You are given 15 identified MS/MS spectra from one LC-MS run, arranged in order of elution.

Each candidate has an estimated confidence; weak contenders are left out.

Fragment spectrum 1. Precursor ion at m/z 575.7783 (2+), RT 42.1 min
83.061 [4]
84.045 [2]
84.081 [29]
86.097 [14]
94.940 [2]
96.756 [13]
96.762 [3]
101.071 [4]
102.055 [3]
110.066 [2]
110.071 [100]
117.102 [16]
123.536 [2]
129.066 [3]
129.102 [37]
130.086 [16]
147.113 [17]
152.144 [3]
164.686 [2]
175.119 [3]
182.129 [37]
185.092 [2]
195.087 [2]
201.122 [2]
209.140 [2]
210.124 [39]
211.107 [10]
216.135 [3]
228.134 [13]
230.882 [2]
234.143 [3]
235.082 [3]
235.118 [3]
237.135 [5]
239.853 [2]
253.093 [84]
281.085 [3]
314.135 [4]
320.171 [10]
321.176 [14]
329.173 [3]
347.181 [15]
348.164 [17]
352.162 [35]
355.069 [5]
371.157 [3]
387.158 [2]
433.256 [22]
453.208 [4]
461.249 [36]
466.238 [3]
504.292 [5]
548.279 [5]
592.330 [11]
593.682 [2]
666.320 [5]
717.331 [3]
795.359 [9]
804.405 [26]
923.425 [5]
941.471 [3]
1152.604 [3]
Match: VQQEAEQYR - good, 90%
Identified fragments: immonium E-H2O = 84.045; immonium Q = 101.071; immonium E = 102.055; y1 = 175.119; b2-H2O = 210.124; b2-NH3 = 211.107; b2 = 228.134; y2-H2O = 320.171; y7-H2O^2 = 453.208; y3 = 466.238; y5 = 666.320; y6 = 795.359; y7 = 923.425

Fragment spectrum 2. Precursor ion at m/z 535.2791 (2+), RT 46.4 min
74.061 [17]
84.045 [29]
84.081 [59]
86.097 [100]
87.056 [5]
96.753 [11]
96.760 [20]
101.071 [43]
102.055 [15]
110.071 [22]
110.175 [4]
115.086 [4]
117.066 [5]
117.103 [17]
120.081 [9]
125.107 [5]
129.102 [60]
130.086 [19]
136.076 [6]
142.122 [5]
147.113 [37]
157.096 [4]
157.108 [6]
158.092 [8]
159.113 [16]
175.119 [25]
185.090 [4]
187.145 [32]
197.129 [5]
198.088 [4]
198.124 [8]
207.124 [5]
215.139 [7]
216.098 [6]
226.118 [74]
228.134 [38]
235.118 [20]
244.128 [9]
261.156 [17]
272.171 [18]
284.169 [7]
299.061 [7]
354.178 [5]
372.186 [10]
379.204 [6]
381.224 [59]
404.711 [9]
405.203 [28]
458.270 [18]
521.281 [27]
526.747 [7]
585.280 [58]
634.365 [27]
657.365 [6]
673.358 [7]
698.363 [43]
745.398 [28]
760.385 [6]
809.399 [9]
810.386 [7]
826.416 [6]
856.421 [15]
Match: GSVQLGM[+15.9949]PHK - firm, 99%
Identified fragments: immonium Q-NH3 = 84.045; immonium K-NH3 = 84.081; immonium L/I = 86.097; immonium Q = 101.071; immonium H = 110.071; a2 = 117.066; y1-H2O = 129.102; y1-NH3 = 130.086; y1 = 147.113; int PH-CO = 207.124; b3-H2O = 226.118; int VQ = 228.134; int PH = 235.118; b3 = 244.128; y2 = 284.169; b4-H2O = 354.178; b4 = 372.186; y3 = 381.224; y7-NH3^2 = 405.203; y5-CH4SO = 521.281; y5 = 585.280; y6-CH4SO = 634.365; y6 = 698.363; y7-NH3 = 809.399; y7 = 826.416

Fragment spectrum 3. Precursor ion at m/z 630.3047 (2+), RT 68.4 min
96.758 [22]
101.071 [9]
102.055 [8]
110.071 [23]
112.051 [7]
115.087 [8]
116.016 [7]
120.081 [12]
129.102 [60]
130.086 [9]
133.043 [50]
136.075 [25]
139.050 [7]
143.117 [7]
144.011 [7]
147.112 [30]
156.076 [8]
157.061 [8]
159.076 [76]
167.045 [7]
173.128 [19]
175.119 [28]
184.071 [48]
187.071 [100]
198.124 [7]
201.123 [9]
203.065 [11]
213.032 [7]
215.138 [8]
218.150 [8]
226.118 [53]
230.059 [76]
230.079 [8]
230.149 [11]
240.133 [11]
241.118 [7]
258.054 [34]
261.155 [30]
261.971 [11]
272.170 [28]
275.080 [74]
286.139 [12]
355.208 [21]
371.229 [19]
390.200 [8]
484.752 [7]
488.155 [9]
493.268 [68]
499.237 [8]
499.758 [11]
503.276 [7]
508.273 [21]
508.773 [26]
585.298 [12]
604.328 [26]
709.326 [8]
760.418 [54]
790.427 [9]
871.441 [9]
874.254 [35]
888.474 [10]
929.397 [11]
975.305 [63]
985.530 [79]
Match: C[+57.0215]NPQGVTLEGGK - firm, 99%
Identified fragments: immonium Q = 101.071; immonium E = 102.055; y1-H2O = 129.102; y1-NH3 = 130.086; a1 = 133.043; y1 = 147.112; b2-NH3 = 258.054; y3 = 261.155; b2 = 275.080; int GVTL = 371.229; y4 = 390.200; y10-NH3^2 = 484.752; y10^2 = 493.268; y5 = 503.276; y6 = 604.328; y8 = 760.418; y9-NH3 = 871.441; y9 = 888.474; y10 = 985.530

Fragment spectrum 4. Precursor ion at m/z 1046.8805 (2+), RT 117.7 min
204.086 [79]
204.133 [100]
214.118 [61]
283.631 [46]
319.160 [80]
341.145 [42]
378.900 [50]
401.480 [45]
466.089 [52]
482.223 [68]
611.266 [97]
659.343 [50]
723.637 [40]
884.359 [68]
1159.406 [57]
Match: VNDGIC[+57.0215]DC[+57.0215]C[+57.0215]DGTDEYDGK - good, 90%
Identified fragments: y2 = 204.133; b2 = 214.118; y3 = 319.160; y4 = 482.223; y5 = 611.266; y8 = 884.359

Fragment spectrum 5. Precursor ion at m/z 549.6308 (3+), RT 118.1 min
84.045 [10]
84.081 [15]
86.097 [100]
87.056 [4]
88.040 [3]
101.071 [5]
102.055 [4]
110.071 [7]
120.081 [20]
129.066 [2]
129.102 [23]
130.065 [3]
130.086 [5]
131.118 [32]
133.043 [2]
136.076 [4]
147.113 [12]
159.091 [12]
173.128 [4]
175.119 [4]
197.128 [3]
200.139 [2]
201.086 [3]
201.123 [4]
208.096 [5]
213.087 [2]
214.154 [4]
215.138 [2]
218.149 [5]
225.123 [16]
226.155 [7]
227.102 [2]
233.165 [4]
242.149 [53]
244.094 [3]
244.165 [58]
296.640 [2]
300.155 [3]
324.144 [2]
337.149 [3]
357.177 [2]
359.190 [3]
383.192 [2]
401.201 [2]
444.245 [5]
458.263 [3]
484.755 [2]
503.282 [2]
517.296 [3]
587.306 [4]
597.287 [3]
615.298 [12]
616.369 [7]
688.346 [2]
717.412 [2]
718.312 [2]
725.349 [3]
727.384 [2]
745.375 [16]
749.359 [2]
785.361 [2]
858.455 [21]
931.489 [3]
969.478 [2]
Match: IKNENPSFTVAEVAK - good, 90%
Identified fragments: immonium E-H2O = 84.045; immonium K-NH3 = 84.081; immonium L/I = 86.097; immonium N = 87.056; immonium E = 102.055; immonium F = 120.081; y1-H2O = 129.102; y1-NH3 = 130.086; y1 = 147.113; y2-H2O = 200.139; y2-NH3 = 201.123; y2 = 218.149; int VAE = 300.155; int TVAE = 401.201; y5 = 517.296; y6 = 616.369; y7 = 717.412

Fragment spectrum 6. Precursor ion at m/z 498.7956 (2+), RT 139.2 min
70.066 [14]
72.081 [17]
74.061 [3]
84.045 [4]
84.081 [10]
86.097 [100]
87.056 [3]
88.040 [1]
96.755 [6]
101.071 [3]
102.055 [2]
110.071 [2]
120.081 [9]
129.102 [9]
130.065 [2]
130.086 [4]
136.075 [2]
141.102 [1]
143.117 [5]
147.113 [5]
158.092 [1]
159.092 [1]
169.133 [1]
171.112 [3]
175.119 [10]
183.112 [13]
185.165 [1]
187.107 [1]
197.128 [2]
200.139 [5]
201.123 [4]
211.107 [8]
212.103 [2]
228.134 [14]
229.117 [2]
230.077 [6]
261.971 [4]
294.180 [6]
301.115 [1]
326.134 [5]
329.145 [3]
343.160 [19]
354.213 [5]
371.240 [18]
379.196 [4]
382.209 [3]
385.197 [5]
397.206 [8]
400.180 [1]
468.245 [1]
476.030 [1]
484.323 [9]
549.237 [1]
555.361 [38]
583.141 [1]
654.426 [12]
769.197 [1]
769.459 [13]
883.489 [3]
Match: LNDVAIPVR - firm, 99%
Identified fragments: immonium P = 70.066; immonium V = 72.081; immonium L/I = 86.097; immonium N = 87.056; immonium D = 88.040; int VA-CO = 143.117; y1-NH3 = 158.092; int PV-CO = 169.133; int VA = 171.112; y1 = 175.119; int PV = 197.128; a2 = 200.139; b2-NH3 = 211.107; b2 = 228.134; int ND = 230.077; b3-NH3 = 326.134; int NDV = 329.145; b3 = 343.160; y3-NH3 = 354.213; y3 = 371.240; int NDVA = 400.180; y4 = 484.323; y5 = 555.361; y6 = 654.426; y7 = 769.459; y8 = 883.489

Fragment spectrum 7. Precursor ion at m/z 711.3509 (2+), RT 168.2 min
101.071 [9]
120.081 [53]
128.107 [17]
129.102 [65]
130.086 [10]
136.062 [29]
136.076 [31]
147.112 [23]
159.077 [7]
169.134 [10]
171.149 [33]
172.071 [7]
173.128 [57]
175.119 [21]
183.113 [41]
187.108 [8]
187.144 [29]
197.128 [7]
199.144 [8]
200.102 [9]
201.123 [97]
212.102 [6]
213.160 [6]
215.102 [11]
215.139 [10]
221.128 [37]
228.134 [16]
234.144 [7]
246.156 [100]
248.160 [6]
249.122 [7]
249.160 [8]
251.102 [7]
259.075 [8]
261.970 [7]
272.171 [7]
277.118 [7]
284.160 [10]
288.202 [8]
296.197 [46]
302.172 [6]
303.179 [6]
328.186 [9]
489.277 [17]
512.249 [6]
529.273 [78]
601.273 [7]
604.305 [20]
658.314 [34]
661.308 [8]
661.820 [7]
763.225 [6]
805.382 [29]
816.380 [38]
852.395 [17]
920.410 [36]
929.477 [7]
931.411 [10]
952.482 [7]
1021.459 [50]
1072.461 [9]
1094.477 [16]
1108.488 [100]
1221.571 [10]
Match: VTISTDFEPADAR - firm, 99%
Identified fragments: immonium F = 120.081; a2 = 173.128; y1 = 175.119; b2-H2O = 183.113; int TI-CO = 187.144; int TI-H2O = 197.128; b2 = 201.123; int TI = 215.139; y2 = 246.156; int FE-CO = 249.122; int FE = 277.118; int TIS-H2O = 284.160; b3-H2O = 296.197; int TIS = 302.172; y5-NH3 = 512.249; y5 = 529.273; y6 = 658.314; y7 = 805.382; y8 = 920.410; y9 = 1021.459; y10 = 1108.488; y11 = 1221.571

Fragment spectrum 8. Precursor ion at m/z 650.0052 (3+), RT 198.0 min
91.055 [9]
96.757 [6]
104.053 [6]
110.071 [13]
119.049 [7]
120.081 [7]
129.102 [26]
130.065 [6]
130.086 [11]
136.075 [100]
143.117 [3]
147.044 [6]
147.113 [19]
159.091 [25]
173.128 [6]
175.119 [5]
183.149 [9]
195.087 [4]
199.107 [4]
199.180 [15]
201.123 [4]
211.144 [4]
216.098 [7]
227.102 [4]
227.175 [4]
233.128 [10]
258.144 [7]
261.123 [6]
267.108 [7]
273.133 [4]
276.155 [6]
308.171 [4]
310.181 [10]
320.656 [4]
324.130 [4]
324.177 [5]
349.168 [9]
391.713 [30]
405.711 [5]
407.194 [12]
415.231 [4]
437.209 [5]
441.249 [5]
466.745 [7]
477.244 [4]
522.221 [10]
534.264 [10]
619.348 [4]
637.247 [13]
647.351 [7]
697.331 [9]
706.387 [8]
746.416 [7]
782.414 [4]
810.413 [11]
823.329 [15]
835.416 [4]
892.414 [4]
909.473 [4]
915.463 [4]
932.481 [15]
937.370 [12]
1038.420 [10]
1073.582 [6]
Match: LKADTDTGLTPEAEFLAR - good, 90%
Identified fragments: immonium F = 120.081; y1 = 175.119; y8^2 = 466.745; y6 = 706.387; y8 = 932.481

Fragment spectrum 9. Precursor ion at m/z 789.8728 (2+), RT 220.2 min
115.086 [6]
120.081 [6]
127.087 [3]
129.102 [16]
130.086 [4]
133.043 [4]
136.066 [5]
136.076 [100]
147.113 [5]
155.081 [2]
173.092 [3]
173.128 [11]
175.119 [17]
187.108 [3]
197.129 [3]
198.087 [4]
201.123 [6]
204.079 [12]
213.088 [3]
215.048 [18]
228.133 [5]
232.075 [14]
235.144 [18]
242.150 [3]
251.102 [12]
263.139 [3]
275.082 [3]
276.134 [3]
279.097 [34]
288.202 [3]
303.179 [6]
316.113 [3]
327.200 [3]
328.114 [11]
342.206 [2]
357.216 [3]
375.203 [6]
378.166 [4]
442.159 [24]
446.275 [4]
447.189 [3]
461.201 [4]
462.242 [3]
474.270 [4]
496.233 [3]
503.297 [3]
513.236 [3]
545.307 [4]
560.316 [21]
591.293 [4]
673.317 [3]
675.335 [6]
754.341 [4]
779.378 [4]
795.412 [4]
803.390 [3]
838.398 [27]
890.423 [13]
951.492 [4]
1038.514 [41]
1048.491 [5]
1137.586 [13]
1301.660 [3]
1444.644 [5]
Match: YDYVSLYDGNTLR - firm, 99%
Identified fragments: immonium Y = 136.076; int SL-CO = 173.128; y1 = 175.119; int VS = 187.108; int SL = 201.123; int YV-CO = 235.144; a2 = 251.102; int YV = 263.139; b2 = 279.097; y2 = 288.202; int DYV = 378.166; b3 = 442.159; y4 = 503.297; y5 = 560.316; y6 = 675.335; y7 = 838.398; y8 = 951.492; y9 = 1038.514; y10 = 1137.586

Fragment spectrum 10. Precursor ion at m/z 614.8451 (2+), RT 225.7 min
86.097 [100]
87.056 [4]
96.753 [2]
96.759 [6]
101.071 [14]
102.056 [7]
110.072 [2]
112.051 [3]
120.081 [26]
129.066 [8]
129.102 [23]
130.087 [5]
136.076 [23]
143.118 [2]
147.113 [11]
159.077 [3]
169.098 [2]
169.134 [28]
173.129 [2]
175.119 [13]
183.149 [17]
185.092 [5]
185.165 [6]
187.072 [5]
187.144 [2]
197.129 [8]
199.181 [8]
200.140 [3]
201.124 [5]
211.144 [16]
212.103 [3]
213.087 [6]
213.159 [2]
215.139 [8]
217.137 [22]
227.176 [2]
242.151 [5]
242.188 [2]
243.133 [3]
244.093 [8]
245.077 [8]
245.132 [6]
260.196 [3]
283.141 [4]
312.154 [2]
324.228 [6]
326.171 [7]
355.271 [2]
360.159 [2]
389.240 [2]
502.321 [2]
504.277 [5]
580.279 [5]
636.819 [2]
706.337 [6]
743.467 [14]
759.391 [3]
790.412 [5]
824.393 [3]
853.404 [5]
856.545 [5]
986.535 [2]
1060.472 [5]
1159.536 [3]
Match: GADEILQIEIK - firm, 99%
Identified fragments: immonium L/I = 86.097; a2 = 101.071; immonium E = 102.056; b2 = 129.066; y1-H2O = 129.102; y1-NH3 = 130.087; y1 = 147.113; b3 = 244.093; y2 = 260.196; y3 = 389.240; y4 = 502.321; y6 = 743.467; y7 = 856.545
Likely interfering peptide: LKIPPSINQFSDTLDR/3 at m/z 615.34, with y1 = 175.119; b2 = 242.188; b3 = 355.271; y4 = 504.277; y6 = 706.337; y7 = 853.404

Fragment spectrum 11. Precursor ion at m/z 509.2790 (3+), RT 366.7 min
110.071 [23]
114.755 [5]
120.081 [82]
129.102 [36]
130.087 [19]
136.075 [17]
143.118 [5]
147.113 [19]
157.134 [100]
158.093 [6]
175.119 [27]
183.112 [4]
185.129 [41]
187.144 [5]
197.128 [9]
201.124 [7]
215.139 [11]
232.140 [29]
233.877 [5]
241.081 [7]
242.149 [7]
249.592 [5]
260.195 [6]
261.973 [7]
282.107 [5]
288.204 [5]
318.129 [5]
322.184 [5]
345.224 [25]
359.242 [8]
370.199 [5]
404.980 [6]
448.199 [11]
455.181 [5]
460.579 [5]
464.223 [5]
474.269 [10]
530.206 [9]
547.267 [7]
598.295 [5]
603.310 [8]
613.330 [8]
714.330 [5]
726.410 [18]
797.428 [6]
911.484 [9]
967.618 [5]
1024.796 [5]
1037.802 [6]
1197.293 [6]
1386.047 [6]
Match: ALESTINAISHELK - good, 90%
Identified fragments: immonium H = 110.071; y1-H2O = 129.102; y1-NH3 = 130.087; y1 = 147.113; a2 = 157.134; b2 = 185.129; y2 = 260.195; int EST = 318.129; y5 = 613.330; y6 = 726.410; y8 = 911.484

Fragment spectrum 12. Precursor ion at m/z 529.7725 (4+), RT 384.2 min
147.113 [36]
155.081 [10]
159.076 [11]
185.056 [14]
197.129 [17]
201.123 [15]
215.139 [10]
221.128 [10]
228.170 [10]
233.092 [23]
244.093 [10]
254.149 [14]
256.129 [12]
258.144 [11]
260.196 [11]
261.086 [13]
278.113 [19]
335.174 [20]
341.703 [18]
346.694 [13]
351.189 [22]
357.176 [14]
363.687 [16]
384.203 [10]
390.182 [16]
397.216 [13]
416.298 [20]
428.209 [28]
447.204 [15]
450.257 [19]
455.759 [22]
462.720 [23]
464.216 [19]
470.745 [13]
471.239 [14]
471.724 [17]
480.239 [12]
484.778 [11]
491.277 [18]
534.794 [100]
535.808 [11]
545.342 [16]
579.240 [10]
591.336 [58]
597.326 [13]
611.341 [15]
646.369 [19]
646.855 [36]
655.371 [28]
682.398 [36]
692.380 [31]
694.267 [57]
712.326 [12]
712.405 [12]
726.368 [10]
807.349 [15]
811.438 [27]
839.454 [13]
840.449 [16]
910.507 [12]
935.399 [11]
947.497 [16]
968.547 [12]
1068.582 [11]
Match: DDKYGDLQISAVEHELRK - firm, 99%
Identified fragments: y1 = 147.113; int SA = 159.076; int IS = 201.123; int SAV = 258.144; y5^2 = 341.703; int DLQ = 357.176; y6-H2O^2 = 397.216; y3 = 416.298; y7^2 = 455.759; int DKYG = 464.216; y8^2 = 491.277; y9^2 = 534.794; y4 = 545.342; b5 = 579.240; y10^2 = 591.336; y11-NH3^2 = 646.855; y5 = 682.398; b6 = 694.267; b7 = 807.349; y6 = 811.438; y7 = 910.507; y9 = 1068.582

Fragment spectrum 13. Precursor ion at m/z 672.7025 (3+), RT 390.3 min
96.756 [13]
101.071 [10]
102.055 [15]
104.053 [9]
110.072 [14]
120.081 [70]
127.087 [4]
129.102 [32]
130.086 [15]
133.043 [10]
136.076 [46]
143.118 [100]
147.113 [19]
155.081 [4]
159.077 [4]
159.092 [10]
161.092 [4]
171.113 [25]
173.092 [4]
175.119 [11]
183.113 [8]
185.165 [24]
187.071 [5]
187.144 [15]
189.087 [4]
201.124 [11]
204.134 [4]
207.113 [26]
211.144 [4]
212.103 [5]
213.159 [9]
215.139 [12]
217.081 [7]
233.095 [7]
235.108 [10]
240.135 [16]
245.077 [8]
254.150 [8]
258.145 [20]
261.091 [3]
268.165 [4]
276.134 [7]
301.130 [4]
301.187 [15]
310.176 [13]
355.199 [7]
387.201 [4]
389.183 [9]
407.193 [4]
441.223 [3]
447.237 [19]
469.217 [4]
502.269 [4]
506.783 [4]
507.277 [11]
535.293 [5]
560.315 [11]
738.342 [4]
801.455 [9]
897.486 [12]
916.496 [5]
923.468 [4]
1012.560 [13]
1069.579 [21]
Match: GLSFATISAVGPNGAIIHYK - good, 90%
Identified fragments: immonium H = 110.072; immonium F = 120.081; int GP-CO = 127.087; y1-H2O = 129.102; y1-NH3 = 130.086; immonium Y = 136.076; a2 = 143.118; y1 = 147.113; int GP = 155.081; int SA = 159.077; b2 = 171.113; int AT = 173.092; int LS-H2O = 183.113; int TI-CO = 187.144; int LS = 201.124; int SF-CO = 207.113; int PN = 212.103; int TI = 215.139; int SF = 235.108; b3-H2O = 240.135; int VGP = 254.150; b3 = 258.145; int HY = 301.130; y2 = 310.176; b4-H2O = 387.201; int SFAT = 407.193; y3 = 447.237; y9^2 = 506.783; y10^2 = 535.293; y4 = 560.315; y7 = 801.455; y9 = 1012.560; y10 = 1069.579

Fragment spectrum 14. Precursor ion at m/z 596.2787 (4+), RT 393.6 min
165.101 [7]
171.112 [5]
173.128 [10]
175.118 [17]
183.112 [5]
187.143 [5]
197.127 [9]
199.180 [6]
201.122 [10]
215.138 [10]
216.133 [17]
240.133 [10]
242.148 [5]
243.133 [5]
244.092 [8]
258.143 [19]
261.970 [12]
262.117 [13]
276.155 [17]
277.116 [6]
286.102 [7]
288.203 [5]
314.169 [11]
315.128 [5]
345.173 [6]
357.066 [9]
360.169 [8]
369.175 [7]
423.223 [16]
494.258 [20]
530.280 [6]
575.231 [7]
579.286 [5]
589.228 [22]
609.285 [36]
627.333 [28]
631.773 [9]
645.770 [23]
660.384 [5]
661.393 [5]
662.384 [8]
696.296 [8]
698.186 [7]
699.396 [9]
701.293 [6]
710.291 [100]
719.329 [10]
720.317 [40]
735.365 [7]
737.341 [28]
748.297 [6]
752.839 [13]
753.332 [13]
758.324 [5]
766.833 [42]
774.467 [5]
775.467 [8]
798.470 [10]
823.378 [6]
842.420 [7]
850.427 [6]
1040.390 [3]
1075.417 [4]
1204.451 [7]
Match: SKEC[+57.0215]GADYEHLEIIQDAFEK - firm, 99%
Identified fragments: int LE-CO = 215.138; b2 = 216.133; int IQ = 242.148; int LE = 243.133; int QD = 244.092; y2-H2O = 258.143; y2 = 276.155; int FE = 277.116; int QDA = 315.128; b3 = 345.173; y6-H2O^2 = 360.169; y6^2 = 369.175; y3 = 423.223; y4 = 494.258; b10^2 = 589.228; y5 = 609.285; b11^2 = 645.770; b12^2 = 710.291; y6-H2O = 719.329; y6-NH3 = 720.317; y6 = 737.341; b13-NH3^2 = 758.324; b13^2 = 766.833; b14^2 = 823.378; y7 = 850.427; b9 = 1040.390

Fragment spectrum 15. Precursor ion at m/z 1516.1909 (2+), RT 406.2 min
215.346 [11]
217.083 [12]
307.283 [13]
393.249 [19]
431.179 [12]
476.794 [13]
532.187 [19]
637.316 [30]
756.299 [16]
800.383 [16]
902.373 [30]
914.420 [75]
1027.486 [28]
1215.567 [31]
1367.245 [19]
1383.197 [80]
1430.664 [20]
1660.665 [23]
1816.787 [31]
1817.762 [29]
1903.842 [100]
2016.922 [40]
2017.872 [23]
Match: LSDDDVEQLLSGVDDSQGMINYEDFVK - good, 90%
Identified fragments: y3 = 393.249; b4 = 431.179; y5 = 637.316; b7-H2O = 756.299; y6 = 800.383; b8 = 902.373; y7 = 914.420; b11 = 1215.567; y12 = 1430.664; b17 = 1816.787; y17 = 1903.842; y18 = 2016.922

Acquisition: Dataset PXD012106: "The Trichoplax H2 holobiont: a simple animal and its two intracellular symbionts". The biological material was derived from Trichoplax sp. H2. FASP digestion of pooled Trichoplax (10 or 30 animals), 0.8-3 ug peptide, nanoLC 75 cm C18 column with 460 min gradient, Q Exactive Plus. Sample conditions: material: whole animals. enzyme=trypsin. Fragment ions were generated by HCD.